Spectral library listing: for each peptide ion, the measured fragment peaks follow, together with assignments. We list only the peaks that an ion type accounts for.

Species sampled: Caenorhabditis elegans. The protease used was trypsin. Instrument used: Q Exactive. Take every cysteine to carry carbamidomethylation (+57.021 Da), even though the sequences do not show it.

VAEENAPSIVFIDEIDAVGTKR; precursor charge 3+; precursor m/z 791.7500
BEGIN PEAKS
171.11 [68%] <b2>
175.12 [29%] <y1>
280.16 [33%] <internal-PSI-H2O>
298.18 [31%] <internal-PSI>
397.24 [16%] <internal-PSIV>
461.28 [45%] <y4>
526.21 [10%] <b5-NH3>
543.23 [8%] <b5>
544.31 [12%] <internal-PSIVF>
614.27 [11%] <b6>
631.39 [39%] <y6>
682.36 [13%] <y12^2+>
731.89 [15%] <y13^2+>
746.42 [54%] <y7>
859.51 [15%] <y8>
988.54 [29%] <y9>
1103.57 [79%] <y10>
1216.65 [46%] <y11>
1363.73 [100%] <y12>
1462.79 [46%] <y13>
END PEAKS
Estimated confidence: 99%

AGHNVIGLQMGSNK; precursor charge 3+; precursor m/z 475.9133
BEGIN PEAKS
101.07 [20%] <a2>
110.07 [43%] <Imm-H>
129.10 [100%] <y1-H2O>
147.11 [35%] <y1>
186.12 [29%] <internal-NV-CO>
214.12 [9%] <internal-NV>
261.16 [16%] <y2>
351.17 [7%] <internal-HNV>
380.17 [6%] <b4>
405.21 [35%] <y4>
461.23 [5%] <b5-H2O>
479.24 [20%] <b5>
536.25 [40%] <y5>
592.32 [9%] <b6>
647.28 [23%] <y6-NH3>
649.35 [43%] <b7>
664.30 [16%] <y6>
762.43 [7%] <b8>
834.41 [8%] <y8>
END PEAKS
Estimated confidence: 99%